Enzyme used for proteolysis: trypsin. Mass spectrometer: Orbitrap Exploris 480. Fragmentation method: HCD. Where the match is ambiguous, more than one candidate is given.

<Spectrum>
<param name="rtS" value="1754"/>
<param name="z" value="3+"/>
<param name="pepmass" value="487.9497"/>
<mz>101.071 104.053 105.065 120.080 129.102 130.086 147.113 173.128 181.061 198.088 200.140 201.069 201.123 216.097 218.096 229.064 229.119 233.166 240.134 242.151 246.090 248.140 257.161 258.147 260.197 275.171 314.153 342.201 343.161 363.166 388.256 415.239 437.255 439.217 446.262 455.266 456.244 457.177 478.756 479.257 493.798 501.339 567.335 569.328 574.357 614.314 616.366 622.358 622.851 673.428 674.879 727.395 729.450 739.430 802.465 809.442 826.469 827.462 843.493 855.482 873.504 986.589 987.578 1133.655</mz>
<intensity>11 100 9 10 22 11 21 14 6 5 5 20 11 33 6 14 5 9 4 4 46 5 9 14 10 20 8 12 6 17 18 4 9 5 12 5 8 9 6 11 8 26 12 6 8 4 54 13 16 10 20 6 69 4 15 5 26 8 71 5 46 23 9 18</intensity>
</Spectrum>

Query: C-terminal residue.
Lysine, i.e. K.

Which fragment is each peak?
147.11	y1 +K
260.20	y2 +L
446.26	y4 +GE
574.36	y5 +K
673.43	y6 +V
802.47	y7 +E
873.50	y8 +A
437.26	y8++
986.59	y9 +I
493.80	y9++
1133.66	y10 +F
567.34	y10++
674.88	y12++ +SQ
201.12	b2 +IS
129.10	y1-H2O
130.09	y1-NH3
622.36	y11-H2O++
622.85	y11-NH3++
173.13	a2
363.17	internal SQF
101.07	Imm-Q
120.08	Imm-F

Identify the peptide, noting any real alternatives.
  ISQFIAEVKGELK (0.99)

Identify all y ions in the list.
y1, y2, y4, y5, y6, y7, y8, y9, y10 and y12.